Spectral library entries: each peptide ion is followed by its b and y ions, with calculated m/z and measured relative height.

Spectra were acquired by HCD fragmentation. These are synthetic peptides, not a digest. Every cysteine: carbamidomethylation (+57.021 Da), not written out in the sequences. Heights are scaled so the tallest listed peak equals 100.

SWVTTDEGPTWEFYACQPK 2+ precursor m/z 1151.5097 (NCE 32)
147.113 2 y1
244.166 27 y2
274.119 100 b2
372.224 4 y3
373.187 21 b3
474.235 8 b4
532.255 22 y4
603.292 26 y5
690.309 3 b6
713.827 3 y11 2+
766.355 21 y6
819.352 2 b7
913.424 24 y7
1042.466 24 y8
1228.546 13 y9
1329.593 3 y10
1426.646 25 y11
1483.667 30 y12
1612.710 9 y13
1727.737 7 y14
1828.785 6 y15
1929.832 6 y16
1930.795 5 b16

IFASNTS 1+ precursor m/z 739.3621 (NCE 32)
207.098 14 y2
261.160 100 b2
321.140 7 y3
332.197 42 b3
419.229 7 b4
479.210 5 y5
533.272 5 b5
626.278 4 y6
634.320 4 b6

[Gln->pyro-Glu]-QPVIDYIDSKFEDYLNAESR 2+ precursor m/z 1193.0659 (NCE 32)
175.119 6 y1
209.092 5 b2
262.151 21 y2
308.160 6 b3
391.194 9 y3
421.245 27 b4
462.231 12 y4
536.271 100 b5
576.274 20 y5
686.331 3 y11 2+
689.358 12 y6
699.335 21 b6
729.847 9 y12 2+
787.360 4 y13 2+
812.419 6 b7
843.902 4 y14 2+
852.421 37 y7
925.434 18 y15 2+
967.448 15 y8
982.947 6 y16 2+
1014.478 2 b9
1039.489 4 y17 2+
1089.023 1 y18 2+
1096.491 19 y9
1243.559 38 y10
1289.641 3 b11
1371.654 11 y11
1418.684 2 b12
1458.686 25 y12
1533.711 4 b13
1573.713 32 y13
1686.797 12 y14
1849.860 4 y15
1964.887 4 y16

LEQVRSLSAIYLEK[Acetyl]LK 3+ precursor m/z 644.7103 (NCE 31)
147.113 10 y1
243.134 18 b2
260.197 11 y2
336.718 2 y5 2+
357.201 1 b6 2+
371.193 3 b3
418.250 7 y6 2+
430.302 18 y3
457.259 3 b8 2+
492.777 11 b9 2+
559.345 49 y4
626.362 5 b5
672.429 62 y5
713.394 6 b6
731.935 6 y12 2+
781.469 12 y13 2+
835.492 100 y6
845.499 52 y14 2+
910.020 19 y15 2+
913.510 14 b8
948.576 14 y7
984.547 82 b9
1019.614 8 y8
1097.631 43 b10
1106.646 8 y9
1260.695 10 b11

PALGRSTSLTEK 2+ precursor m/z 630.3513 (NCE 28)
147.113 78 y1
169.097 29 b2
276.155 47 y2
282.181 6 b3
377.203 53 y3
385.711 6 b8 2+
442.253 14 b9 2+
490.287 10 y4
492.777 29 b10 2+
495.304 6 b5
546.306 29 y10 2+
557.299 37 b11 2+
581.825 24 y11 2+
582.336 6 b6
683.383 4 b7
765.399 6 y7
770.416 14 b8
883.500 61 b9
978.521 16 y9
984.547 61 b10
1091.605 22 y10
1113.590 100 b11
1162.643 12 y11

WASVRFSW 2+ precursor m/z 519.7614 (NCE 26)
205.097 53 y1
258.124 26 b2
292.129 8 y2
345.156 4 b3
417.716 3 b7 2+
595.299 5 y4
600.325 2 b5
694.367 11 y5
747.394 3 b6
781.399 100 y6
834.426 52 b7
852.436 49 y7

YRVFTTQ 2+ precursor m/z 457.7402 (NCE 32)
147.076 100 y1
248.124 26 y2
320.172 22 b2
419.240 13 b3
566.309 30 b4
667.356 24 b5
751.410 11 y6
768.404 24 b6

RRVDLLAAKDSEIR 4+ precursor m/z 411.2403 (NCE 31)
157.108 2 b2 2+
175.119 24 y1
252.642 1 y4 2+
264.156 63 b4 2+
288.203 42 y2
320.698 14 b5 2+
377.240 37 b6 2+
380.228 40 b10 3+
409.239 5 b11 3+
409.722 4 y7 2+
410.894 1 y11 3+
412.759 100 b7 2+
417.246 17 y3
445.241 7 y8 2+
448.277 72 b8 2+
452.253 3 b12 3+
495.951 1 y13 3+
501.783 4 y9 2+
504.278 56 y4
512.325 17 b9 2+
527.305 2 b4
558.325 3 y10 2+
569.838 3 b10 2+
619.305 73 y5
640.389 1 b5
747.400 7 y6
753.473 1 b6
818.437 2 y7
824.510 3 b7
889.474 3 y8

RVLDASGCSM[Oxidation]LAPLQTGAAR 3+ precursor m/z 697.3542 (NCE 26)
175.119 1 y1
369.261 3 b3
374.215 2 y4
407.233 22 y8 2+
442.751 6 y9 2+
473.724 3 b9 2+
475.262 5 y5
484.288 2 b4
547.242 18 b10 2+
555.325 3 b5
603.321 7 y6
603.784 15 b11 2+
639.302 9 b12 2+
642.357 3 b6
687.829 3 b13 2+
699.378 4 b7
716.405 2 y7
813.458 100 y8
859.409 6 b8
884.495 18 y9
946.441 4 b9
997.579 7 y10
1093.476 16 b10
1206.561 4 b11
1277.598 11 b12

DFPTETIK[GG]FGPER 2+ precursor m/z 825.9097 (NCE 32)
175.119 21 y1
263.103 8 b2
401.214 22 y3
458.236 55 y4
605.304 69 y5
694.862 100 y11 2+
847.442 78 y6
960.526 38 y7
1061.574 70 y8
1190.616 46 y9
1291.664 50 y10
1388.717 46 y11

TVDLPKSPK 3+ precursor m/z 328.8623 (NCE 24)
147.113 5 y1
201.123 68 b2
244.166 10 y2
278.676 34 y5 2+
316.150 4 b3
331.198 14 y3
335.218 22 y6 2+
392.732 79 y7 2+
442.266 72 y8 2+
459.293 6 y4
556.345 100 y5
669.429 11 y6
784.456 11 y7

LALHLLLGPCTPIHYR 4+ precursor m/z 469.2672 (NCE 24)
175.119 3 y1
185.128 10 b2
238.124 3 y3 2+
274.681 4 b5 2+
331.223 7 b6 2+
338.182 6 y2
343.193 15 y5 2+
348.508 33 y8 3+
367.515 22 y9 3+
387.765 2 b7 2+
393.716 6 y6 2+
405.210 6 y10 3+
416.276 3 b8 2+
435.271 15 b4
473.732 10 y7 2+
475.241 14 y3
522.258 66 y8 2+
526.285 17 y13 3+
548.355 35 b5
550.769 100 y9 2+
563.980 33 y14 3+
587.659 59 y15 3+
588.325 33 y4
607.311 47 y10 2+
661.440 54 b6
663.853 13 y11 2+
685.378 53 y5
720.395 13 y12 2+
774.524 9 b7
786.426 16 y6
788.924 2 y13 2+
831.545 9 b8
946.456 7 y7
1100.531 2 y9